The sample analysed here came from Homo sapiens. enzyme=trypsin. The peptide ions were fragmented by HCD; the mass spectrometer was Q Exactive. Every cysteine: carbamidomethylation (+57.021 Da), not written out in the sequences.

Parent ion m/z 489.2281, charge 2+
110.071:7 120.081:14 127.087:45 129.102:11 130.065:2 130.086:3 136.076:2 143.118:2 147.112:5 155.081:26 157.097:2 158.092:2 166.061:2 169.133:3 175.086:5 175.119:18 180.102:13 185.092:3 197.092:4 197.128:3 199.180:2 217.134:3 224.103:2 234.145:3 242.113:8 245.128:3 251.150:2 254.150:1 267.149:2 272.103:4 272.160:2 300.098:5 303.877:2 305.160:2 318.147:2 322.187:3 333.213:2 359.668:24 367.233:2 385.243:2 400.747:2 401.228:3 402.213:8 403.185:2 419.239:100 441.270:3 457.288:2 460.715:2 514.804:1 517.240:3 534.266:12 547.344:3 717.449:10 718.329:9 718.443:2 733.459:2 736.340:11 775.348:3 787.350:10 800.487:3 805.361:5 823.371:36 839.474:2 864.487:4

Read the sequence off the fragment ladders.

At charge 2+, a precursor m/z of 489.2281 gives a neutral mass of 976.442 Da.

y series, read from the C-terminus, starting from water plus a proton (19.018):
y1 175.119: +156.101 = R
y2 322.187: +147.068 = F
y3 419.239: +97.052 = P
y4 534.266: +115.027 = D
y? 736.340: +202.074 = possibly A + M, or D + S (order not shown)
y? 823.371: +87.031 = S
From: last y ion; to: whole peptide (MH+); difference: 154.08 = possibly G + P (order not shown)

b-ion series, N-terminus onward, starting at 1.007 (a proton):
b2 155.081: +154.074 = possibly G + P (order not shown)
b3 242.113: +87.032 = S

So far the sequence reads [154.074 Da]S[202.074 Da]DPFR, with masses in place of the unread parts.

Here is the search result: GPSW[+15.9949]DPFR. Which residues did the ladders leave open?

The gap of 154.074 is GP, calculated 154.074.
The gap of 202.074 is W[+15.9949], calculated 202.074.
Whole peptide: calculated 976.440 Da, measured 976.442.

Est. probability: 90%
Interpreted peaks:
* 120.081 = F immonium
* 127.087 = a2
* 155.081 = b2
* 157.097 = internal PS-CO
* 158.092 = y1-NH3
* 175.119 = y1
* 185.092 = internal PS
* 217.134 = internal PF-CO
* 224.103 = b3-H2O
* 242.113 = b3
* 245.128 = internal PF
* 305.160 = y2-NH3
* 322.187 = y2
* 359.668 = y5-H2O++
* 401.228 = y3-H2O
* 402.213 = y3-NH3
* 403.185 = y6-H2O++
* 419.239 = y3
* 460.715 = y7++
* 517.240 = y4-NH3
* 534.266 = y4
* 718.329 = y5-H2O
* 736.340 = y5
* 805.361 = y6-H2O
* 823.371 = y6